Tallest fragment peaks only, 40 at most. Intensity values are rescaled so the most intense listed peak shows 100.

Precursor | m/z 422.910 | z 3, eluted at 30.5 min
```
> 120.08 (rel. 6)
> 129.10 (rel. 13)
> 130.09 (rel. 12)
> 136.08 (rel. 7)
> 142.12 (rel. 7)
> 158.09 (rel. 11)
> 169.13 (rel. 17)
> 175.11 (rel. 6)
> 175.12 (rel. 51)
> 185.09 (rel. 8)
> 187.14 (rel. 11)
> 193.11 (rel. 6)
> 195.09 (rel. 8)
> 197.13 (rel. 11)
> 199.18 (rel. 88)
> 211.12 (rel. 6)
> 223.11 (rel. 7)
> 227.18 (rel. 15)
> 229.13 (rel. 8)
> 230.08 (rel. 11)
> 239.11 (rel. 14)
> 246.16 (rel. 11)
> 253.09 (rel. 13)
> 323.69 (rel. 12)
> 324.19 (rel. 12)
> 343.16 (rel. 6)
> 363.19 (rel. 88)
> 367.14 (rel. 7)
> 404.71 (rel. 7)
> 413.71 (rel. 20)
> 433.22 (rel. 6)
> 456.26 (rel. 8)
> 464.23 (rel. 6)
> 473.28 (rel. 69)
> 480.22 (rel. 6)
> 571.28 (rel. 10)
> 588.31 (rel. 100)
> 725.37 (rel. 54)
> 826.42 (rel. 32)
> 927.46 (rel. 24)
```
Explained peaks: 175.12 [y1 +R], 246.16 [y2 +A], 473.28 [y4 +NI], 588.31 [y5 +D], 725.37 [y6 +H], 363.19 [y6^2], 826.42 [y7 +T], 413.71 [y7^2], 927.46 [y8 +T], 464.23 [y8^2], 227.18 [b2 +LL], 158.09 [y1-17], 229.13 [y2-17], 456.26 [y4-17], 571.28 [y5-17], 404.71 [y7-18^2], 199.18 [a2], 211.12 [int. TH-28], 230.08 [int. DN], 239.11 [int. TH], 253.09 [int. HD], 343.16 [int. DNI], 367.14 [int. HDN], 480.22 [int. HDNI]
Suggested sequence: LLLTTHDNIAR, probability 99%
Elemental formula: C55H95N17O17 | Theoretical neutral mass: 1265.7092 Da | Explained intensity: 82% | Precursor neutral mass: 1265.708 Da | Stretches of unproven order: N8-I9

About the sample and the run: The protease here was trypsin. Spectrometer: Orbitrap Fusion.